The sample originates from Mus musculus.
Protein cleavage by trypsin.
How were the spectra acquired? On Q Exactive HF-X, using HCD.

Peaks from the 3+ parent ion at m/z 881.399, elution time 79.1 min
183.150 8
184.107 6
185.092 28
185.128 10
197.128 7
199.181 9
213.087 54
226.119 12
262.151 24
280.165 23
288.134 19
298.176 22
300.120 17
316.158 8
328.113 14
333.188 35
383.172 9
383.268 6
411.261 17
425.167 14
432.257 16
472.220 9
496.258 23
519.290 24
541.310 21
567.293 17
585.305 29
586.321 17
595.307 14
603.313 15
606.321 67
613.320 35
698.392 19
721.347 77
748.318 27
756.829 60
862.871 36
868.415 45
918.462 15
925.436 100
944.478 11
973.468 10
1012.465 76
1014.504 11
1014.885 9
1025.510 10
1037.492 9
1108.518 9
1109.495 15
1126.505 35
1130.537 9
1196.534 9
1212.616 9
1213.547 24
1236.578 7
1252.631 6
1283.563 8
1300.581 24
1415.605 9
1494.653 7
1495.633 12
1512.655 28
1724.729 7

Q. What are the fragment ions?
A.
185.092: int(PS)
213.087: int(DP)
262.151: y2
280.165: int(PSI-H2O)
288.134: b3-H2O
298.176: int(PSI)
300.120: int(SDP)
316.158: y3-NH3
328.113: int(DPD)
333.188: y3
411.261: int(PSIL)
425.167: int(DPDP)
432.257: y4
472.220: b5-H2O
519.290: y5
585.305: b6-H2O
603.313: b6
606.321: y6
613.320: int(PSILSD)
698.392: b7-H2O
721.347: y7
748.318: y15-NH3^2
756.829: y15^2
862.871: y17^2
868.415: y8
918.462: b9
925.436: y9
1012.465: y10
1109.495: y11-NH3
1126.505: y11
1130.537: b11
1213.547: y12
1300.581: y13
1415.605: y14
1494.653: y15-H2O
1495.633: y15-NH3
1512.655: y15
1724.729: y17

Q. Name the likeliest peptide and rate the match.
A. ASFPSILSDPDPDSSNSGFDSSVASR
Probability correct: 99%

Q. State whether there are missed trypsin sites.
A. There are none.